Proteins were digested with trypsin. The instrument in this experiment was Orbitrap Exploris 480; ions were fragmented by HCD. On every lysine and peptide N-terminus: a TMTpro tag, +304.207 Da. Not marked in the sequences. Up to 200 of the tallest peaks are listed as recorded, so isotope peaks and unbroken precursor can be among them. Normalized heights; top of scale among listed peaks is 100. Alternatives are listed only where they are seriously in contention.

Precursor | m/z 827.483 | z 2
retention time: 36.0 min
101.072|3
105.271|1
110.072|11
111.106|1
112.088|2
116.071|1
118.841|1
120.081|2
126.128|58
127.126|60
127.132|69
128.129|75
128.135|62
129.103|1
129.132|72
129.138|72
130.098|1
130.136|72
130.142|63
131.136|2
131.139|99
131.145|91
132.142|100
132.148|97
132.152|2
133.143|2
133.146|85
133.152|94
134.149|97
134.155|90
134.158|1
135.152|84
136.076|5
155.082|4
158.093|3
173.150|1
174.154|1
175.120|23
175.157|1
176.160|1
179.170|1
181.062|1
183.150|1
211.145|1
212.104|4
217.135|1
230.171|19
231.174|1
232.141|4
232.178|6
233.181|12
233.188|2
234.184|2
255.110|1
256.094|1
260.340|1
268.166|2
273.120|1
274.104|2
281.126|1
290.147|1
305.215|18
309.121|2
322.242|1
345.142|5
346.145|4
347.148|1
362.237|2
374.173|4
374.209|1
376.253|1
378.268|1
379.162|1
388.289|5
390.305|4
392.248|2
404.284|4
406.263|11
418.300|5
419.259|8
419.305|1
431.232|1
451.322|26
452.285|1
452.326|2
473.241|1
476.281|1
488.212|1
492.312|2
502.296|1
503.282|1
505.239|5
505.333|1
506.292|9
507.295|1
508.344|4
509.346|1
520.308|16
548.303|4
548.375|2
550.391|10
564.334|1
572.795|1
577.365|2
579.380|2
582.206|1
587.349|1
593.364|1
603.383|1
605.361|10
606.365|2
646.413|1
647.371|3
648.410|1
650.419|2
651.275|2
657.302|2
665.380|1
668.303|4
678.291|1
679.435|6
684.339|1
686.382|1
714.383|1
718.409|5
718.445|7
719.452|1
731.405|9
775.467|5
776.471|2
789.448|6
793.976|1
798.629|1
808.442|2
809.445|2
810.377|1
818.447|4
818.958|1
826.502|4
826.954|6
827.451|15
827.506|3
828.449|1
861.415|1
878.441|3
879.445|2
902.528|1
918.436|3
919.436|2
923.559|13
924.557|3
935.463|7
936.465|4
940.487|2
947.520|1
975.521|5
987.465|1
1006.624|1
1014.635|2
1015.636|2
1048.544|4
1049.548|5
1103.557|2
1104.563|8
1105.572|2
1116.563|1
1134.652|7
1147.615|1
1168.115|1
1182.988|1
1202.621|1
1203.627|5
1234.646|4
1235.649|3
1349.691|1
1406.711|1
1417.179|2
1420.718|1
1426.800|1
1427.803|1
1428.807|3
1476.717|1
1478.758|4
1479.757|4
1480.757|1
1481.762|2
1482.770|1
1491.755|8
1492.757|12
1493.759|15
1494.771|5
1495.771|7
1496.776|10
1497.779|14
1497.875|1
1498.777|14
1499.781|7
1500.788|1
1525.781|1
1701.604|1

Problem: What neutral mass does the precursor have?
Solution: The m/z less the proton mass (1.00728), all multiplied by 2, is 1652.951 Da.

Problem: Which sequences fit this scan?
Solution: {"TNPNPFEVK": "98%"}

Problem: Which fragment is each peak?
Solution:
mz,ion
451.322,y1
550.391,y2
679.435,y3
923.559,y5
1134.652,y7
406.263,b1
520.308,b2
731.405,b4
975.521,b6
1104.563,b7
1203.627,b8
502.296,b2-H2O
503.282,b2-NH3
714.383,b4-NH3
378.268,a1
492.312,a2
818.958,parent-NH3 2+
374.173,internal PFE
473.241,internal PFEV
684.339,internal PNPFEV
120.081,immonium F
305.215,tag ion
126.128,tag reporter
127.126,tag reporter
127.132,tag reporter
128.129,tag reporter
128.135,tag reporter
129.132,tag reporter
129.138,tag reporter
130.136,tag reporter
130.142,tag reporter
131.136,tag reporter
131.139,tag reporter
131.145,tag reporter
132.142,tag reporter
132.148,tag reporter
132.152,tag reporter
133.143,tag reporter
133.146,tag reporter
133.152,tag reporter
134.149,tag reporter
134.155,tag reporter
134.158,tag reporter
135.152,tag reporter
452.326,y1 isotope
924.557,y5 isotope
1105.572,b7 isotope

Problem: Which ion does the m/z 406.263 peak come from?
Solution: Ion b1 is the peak at m/z 406.263: the first residue (T), charge 1+.

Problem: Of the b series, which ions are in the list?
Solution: b1, b2, b4, b6, b7 and b8.